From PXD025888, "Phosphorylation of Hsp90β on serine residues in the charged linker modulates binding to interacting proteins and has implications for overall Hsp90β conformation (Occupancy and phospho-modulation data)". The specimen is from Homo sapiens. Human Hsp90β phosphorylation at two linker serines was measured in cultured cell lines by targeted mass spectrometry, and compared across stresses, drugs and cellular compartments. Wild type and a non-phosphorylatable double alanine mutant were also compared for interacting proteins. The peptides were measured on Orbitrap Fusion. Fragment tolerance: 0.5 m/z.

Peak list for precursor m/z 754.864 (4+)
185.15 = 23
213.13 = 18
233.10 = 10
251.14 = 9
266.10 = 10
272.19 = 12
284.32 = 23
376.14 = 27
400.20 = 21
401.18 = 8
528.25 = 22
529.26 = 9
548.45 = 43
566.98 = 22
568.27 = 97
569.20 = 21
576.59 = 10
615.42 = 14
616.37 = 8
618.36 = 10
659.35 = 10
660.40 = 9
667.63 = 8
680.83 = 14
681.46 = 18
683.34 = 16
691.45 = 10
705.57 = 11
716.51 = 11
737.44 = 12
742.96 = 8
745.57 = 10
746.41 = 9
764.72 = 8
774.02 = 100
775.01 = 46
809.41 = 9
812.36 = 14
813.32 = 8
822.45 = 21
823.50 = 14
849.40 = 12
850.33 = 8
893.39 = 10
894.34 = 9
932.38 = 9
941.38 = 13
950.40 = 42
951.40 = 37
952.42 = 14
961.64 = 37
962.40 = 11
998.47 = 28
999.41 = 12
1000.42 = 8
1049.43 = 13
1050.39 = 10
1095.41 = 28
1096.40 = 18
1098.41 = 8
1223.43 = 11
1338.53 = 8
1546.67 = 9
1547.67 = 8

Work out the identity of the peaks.
185.15 (y1+ +R[Label:13C(6)15N(4)]), 272.19 (y2+ +S), 400.20 (y3+ +Q), 568.27 (y5+ +PA), 683.34 (y6+ +D), 812.36 (y7+ +E), 941.38 (y8+ +E), 998.47 (y9+ +G), 1095.41 (y10+ +P), 548.45 (y10++), 213.13 (b2+ +VL), 615.42 (b5+ +VHR[Label:13C(6)15N(4)]), 566.98 (b10++), 680.83 (b12++ +LD), 716.51 (b13++ +A), 1546.67 (b14+ +D), 774.02 (b14++), 822.45 (b15++ +P), 961.64 (b17++ +YD), 764.72 (b14-H2O++), 284.32 (a3+), 849.40 (b7+ or b23+++), 401.18 (y3+ isotope), 569.20 (y5+ isotope), 813.32 (y7+ isotope), 999.41 (y9+ isotope), 1096.40 (y10+ isotope), 1547.67 (b14+ isotope)

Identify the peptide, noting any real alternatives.
VLVHR[Label:13C(6)15N(4)]PHGPELDADPYDPGEEDPAQSR[Label:13C(6)15N(4)] (confidence 0.99)

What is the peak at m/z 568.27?
That peak, m/z 568.27, is y5+: the last 5 residues (PAQSR), charge 1+.

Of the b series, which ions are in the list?
b2, b5, b10, b12, b13, b14, b15 and b17.